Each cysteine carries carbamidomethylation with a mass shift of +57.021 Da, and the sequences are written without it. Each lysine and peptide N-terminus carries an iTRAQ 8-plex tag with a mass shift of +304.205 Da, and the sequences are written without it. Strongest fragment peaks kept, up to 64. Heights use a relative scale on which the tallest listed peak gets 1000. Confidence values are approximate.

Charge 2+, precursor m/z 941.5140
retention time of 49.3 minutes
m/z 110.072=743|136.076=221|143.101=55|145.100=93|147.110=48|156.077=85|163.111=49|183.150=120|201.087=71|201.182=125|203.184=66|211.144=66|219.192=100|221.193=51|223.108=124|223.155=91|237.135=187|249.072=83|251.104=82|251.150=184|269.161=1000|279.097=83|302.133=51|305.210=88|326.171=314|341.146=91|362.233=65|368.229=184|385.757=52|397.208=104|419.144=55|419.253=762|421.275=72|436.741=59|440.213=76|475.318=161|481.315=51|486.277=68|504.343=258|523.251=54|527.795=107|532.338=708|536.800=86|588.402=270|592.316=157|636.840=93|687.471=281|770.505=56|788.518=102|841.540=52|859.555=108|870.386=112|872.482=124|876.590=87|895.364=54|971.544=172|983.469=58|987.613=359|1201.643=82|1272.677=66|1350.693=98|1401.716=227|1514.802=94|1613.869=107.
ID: NIPNEVTEAEIVHL
Match probability: 99%
PTMs: only the fixed ones | Mass error: -0.8 ppm | Explained intensity: 56% | Source protein: RRM domain-containing protein (C7M84_016727, A0A3R7PAJ9)
Labelled peaks: {"269.161": "y2", "419.253": "b1", "110.072": "H immonium", "532.338": "b2", "504.343": "a2", "1401.716": "b10", "237.135": "internal-VH", "368.229": "y3", "251.150": "y2-H2O", "971.544": "b6", "872.482": "b5", "183.150": "internal-IP-CO", "1613.869": "b12", "1350.693": "y12", "1514.802": "b11", "341.146": "internal-PNE", "1201.643": "b8", "440.213": "internal-PNEV", "201.087": "internal-EA", "1272.677": "b9", "211.144": "internal-IP", "481.315": "y4", "302.133": "internal-TEA"}

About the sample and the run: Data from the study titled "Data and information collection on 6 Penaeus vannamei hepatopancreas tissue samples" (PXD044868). Sample organism: Penaeus vannamei. Sample details: material: hepatopancreas; treatment: white spot syndrome virus infection; time: 12 h post infection. The sample was digested using trypsin. Instrument used: Q Exactive HF.